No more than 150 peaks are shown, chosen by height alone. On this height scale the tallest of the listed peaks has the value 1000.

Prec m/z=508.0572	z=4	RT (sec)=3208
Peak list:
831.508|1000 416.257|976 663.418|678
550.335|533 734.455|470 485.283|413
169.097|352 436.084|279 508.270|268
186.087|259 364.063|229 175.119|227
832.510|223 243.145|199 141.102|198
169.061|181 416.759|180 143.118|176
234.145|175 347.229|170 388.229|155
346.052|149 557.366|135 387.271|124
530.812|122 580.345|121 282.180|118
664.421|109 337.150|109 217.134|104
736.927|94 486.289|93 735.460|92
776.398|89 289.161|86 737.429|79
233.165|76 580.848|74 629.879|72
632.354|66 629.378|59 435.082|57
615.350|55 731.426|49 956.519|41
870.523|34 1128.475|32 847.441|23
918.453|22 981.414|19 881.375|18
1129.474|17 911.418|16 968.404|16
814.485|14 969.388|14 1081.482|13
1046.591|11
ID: LDKEKLPVHVVVDPILSK, 90%
Modifications: none
Calculated monoisotopic mass: 2028.1983 Da
Precursor mass error: +0.7 ppm
From protein: DNA repair and recombination protein RAD54-like (Rad54l, P70270)
Location: 134-151
Protein's organism: Mus musculus
Ion assignments: 234.145 is y2 | 347.229 is y3 | 557.366 is y5 | 530.812 is b9++ | 580.345 is b10++ | 736.927 is b13++ | 737.429 is b13++ isotope | 580.848 is b10++ isotope | 629.879 is b11++ | 870.523 is y8

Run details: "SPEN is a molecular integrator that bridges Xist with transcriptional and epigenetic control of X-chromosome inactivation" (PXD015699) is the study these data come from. Material from Mus musculus was analysed. Recorded for this sample: material: nuclear extract; extract: GFP-trap immunoprecipitate. The enzyme used for digestion was trypsin. Acquisition details: instrument Q Exactive HF-X, fragmentation HCD.